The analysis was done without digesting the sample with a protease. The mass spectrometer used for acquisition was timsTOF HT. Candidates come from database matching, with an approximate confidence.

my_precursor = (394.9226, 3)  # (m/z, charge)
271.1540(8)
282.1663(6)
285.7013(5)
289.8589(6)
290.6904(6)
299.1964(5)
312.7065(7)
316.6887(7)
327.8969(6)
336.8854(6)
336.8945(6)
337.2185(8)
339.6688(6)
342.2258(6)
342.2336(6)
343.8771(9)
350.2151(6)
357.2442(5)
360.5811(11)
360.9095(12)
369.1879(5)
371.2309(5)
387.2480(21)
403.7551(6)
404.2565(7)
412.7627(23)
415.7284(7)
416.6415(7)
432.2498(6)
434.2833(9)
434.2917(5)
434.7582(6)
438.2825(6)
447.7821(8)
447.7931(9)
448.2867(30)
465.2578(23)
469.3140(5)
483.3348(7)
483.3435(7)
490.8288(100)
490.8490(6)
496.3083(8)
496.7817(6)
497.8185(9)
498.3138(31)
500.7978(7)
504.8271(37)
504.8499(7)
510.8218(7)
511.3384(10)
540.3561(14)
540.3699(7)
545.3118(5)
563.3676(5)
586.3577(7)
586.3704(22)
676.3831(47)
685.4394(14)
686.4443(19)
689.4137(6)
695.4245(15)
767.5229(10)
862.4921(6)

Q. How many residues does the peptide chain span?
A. 12 residues in total.

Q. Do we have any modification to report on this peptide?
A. No reportable modification.

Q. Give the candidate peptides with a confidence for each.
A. GRGVKVARALVG, 0.99

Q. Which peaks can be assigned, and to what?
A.
| m/z | ion |
|---|---|
| 504.83 | b10(2+) |
| 498.31 | b5 |
| 448.29 | b9(2+) |
| 412.76 | b8(2+) |
| 586.37 | y6 |
| 685.44 | y7 |
| 496.31 | b10-NH3(2+) |
| 271.15 | b3 |
| 404.26 | b8-NH3(2+) |
| 563.37 | y11(2+) |
| 299.20 | b6(2+) |